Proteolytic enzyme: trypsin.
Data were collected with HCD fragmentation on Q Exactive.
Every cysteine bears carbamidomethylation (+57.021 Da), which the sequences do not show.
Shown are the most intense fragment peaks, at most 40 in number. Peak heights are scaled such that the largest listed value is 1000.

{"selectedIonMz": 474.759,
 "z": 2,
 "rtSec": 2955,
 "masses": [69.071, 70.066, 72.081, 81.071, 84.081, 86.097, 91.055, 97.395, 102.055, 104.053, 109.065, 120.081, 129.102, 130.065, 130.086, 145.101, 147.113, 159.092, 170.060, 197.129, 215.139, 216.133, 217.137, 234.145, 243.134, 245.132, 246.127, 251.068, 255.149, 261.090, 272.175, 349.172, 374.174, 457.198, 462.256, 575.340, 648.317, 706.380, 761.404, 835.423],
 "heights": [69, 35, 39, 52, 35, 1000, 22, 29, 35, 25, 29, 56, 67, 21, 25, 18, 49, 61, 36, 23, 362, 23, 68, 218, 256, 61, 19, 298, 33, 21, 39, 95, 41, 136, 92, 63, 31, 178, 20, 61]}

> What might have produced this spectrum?
1. IEMILDSK: 99%

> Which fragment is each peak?
147.113 y1, 234.145 y2, 349.172 y3, 462.256 y4, 575.340 y5, 706.380 y6, 835.423 y7, 243.134 b2, 374.174 b3, 129.102 y1-H2O, 130.086 y1-NH3, 216.133 y2-H2O, 215.139 a2, 217.137 int MI-CO, 245.132 int MI, 261.090 int EM, 84.081 Imm-K-NH3, 86.097 Imm-L/I, 102.055 Imm-E, 104.053 Imm-M

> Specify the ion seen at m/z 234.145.
The annotation at m/z 234.145 is y2, which stands for the last 2 residues (SK), charge 1+.